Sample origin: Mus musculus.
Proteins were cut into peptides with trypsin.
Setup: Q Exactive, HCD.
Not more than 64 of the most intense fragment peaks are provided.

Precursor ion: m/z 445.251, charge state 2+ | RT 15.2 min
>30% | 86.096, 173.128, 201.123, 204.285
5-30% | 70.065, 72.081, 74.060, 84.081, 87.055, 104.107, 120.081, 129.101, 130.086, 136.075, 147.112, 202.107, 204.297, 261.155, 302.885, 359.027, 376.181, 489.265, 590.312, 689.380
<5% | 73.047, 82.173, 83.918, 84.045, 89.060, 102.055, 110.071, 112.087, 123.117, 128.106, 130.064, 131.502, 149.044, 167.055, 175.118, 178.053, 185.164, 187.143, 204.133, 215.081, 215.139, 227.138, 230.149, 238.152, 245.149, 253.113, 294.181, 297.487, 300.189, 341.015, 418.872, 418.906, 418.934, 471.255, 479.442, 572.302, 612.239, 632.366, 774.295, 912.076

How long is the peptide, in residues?
It contains 9 residues.

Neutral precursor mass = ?
888.487 Da, obtained as 2 × (m/z − 1.00728).

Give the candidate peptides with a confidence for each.
1. SLVTLDGGK (99%)

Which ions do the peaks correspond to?
a2 = 173.128; L/I immonium = 86.096; b2 = 201.123; V immonium = 72.081; y6 = 590.312; y7 = 689.380; y3 = 261.155; y4 = 376.181; y5 = 489.265; y1-H2O = 129.101; K-NH3 immonium = 84.081; y1 = 147.112; y1-NH3 = 130.086; T immonium = 74.060; y2 = 204.133; TL-CO internal = 187.143; y6-H2O = 572.302; y5-H2O = 471.255; TL internal = 215.139; b3 = 300.189

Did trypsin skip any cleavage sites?
No.

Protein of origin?
Fatty acid-binding protein, heart (Fabp3, P11404), residues 83 to 91.

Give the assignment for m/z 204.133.
m/z 204.133 is due to y2, that is, the last 2 residues (GK), charge 1+.